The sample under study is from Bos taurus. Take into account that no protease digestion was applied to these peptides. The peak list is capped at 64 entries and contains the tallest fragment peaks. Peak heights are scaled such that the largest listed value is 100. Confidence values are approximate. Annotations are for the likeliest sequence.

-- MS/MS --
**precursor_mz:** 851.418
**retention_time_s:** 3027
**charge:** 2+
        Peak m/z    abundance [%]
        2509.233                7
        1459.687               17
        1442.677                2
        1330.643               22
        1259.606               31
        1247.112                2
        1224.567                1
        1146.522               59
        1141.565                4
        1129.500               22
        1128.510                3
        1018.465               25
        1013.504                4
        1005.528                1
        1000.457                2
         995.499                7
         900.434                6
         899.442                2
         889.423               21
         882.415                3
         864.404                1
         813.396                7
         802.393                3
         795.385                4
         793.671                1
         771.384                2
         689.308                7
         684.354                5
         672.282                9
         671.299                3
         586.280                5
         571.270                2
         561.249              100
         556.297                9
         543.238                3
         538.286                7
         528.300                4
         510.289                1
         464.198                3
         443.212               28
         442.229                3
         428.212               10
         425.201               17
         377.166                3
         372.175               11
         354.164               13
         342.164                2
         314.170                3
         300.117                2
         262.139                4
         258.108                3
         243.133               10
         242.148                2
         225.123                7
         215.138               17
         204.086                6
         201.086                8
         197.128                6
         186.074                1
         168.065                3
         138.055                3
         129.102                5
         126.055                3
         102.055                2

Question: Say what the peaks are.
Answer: 262.139 y2 +KD, 377.166 y3 +D, 464.198 y4 +S, 561.249 y5 +P, 689.308 y6 +Q, 802.393 y7 +L, 889.423 y8 +S, 1018.465 y9 +E, 1146.522 y10 +Q, 1259.606 y11 +I, 1330.643 y12 +A, 1459.687 y13 +E, 243.133 b2 +EI, 372.175 b3 +E, 443.212 b4 +A, 556.297 b5 +I, 684.354 b6 +Q, 813.396 b7 +E, 900.434 b8 +S, 1013.504 b9 +L, 1141.565 b10 +Q, 543.238 y5-H2O, 671.299 y6-H2O, 672.282 y6-NH3, 1000.457 y9-H2O, 1128.510 y10-H2O, 1129.500 y10-NH3, 225.123 b2-H2O, 354.164 b3-H2O, 425.201 b4-H2O, 538.286 b5-H2O, 795.385 b7-H2O, 882.415 b8-H2O, 995.499 b9-H2O, 102.055 a1, 215.138 a2, 528.300 a5, 201.086 int(EA), 242.148 int(IQ), 258.108 int(QE), 300.117 int(PSD), 314.170 int(IEA), 428.212 int(PSDK), 442.229 int(EAIQ)

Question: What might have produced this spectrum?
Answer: EIEAIQESLQPSDKD, very high